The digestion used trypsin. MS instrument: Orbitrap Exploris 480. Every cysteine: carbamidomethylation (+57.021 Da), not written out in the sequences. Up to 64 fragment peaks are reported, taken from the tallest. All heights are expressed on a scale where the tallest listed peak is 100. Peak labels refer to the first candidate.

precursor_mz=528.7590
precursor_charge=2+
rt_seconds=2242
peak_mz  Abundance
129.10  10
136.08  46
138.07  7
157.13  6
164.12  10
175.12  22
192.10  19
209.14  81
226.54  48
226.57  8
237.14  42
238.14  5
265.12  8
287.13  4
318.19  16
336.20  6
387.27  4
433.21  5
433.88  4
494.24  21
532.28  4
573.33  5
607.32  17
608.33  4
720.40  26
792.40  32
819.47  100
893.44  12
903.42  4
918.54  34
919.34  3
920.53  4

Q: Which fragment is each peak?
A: imm(Y) (136.08) | y(7) (792.40) | y(1) (175.12) | y(4) (494.24) | y(5) (607.32) | y(8) (893.44) | b(2) (265.12) | internal-LGFD (433.21) | internal-TGQ (287.13)

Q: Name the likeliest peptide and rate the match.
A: YTGQLGFDR (high)
Looks chimeric with: HVVFGEVIR [z=2] - b(2) (237.14) | b(3) (336.20) | y(3) (387.27) | y(5) (573.33) | y(6) (720.40) | y(7) (819.47) | y(8) (918.54)